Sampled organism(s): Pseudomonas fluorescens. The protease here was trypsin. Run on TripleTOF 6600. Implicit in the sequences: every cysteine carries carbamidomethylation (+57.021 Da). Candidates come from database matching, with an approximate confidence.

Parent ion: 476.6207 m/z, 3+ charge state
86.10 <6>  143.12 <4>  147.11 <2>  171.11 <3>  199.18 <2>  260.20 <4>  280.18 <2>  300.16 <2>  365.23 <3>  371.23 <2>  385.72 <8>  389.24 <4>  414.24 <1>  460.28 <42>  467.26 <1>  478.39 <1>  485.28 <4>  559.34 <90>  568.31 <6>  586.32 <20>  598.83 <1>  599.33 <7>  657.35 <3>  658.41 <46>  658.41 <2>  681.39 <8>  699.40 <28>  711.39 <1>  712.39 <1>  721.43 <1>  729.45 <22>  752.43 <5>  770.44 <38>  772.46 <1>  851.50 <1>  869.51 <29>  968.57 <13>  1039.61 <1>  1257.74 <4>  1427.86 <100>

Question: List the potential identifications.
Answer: GIDKATIAVVAELK, near certain, 99%

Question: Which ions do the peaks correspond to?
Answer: 147.11 -> y1; 260.20 -> y2; 389.24 -> y3; 460.28 -> y4; 559.34 -> y5; 280.18 -> y5^2; 658.41 -> y6; 729.45 -> y7; 365.23 -> y7^2; 1257.74 -> y12; 171.11 -> b2; 414.24 -> b4; 586.32 -> b6; 699.40 -> b7; 770.44 -> b8; 385.72 -> b8^2; 869.51 -> b9; 968.57 -> b10; 1039.61 -> b11; 371.23 -> y3-18; 467.26 -> b5-18; 568.31 -> b6-18; 681.39 -> b7-18; 752.43 -> b8-18; 851.50 -> b9-18; 143.12 -> a2; 300.16 -> int. VAE; 86.10 -> immonium L/I

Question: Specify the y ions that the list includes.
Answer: y1, y2, y3, y4, y5, y6, y7 and y12.

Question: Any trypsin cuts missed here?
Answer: The peptide has 1, after K4.

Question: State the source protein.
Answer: Chaperonin GroEL (groEL, Q3K7L6), residues 119 to 132.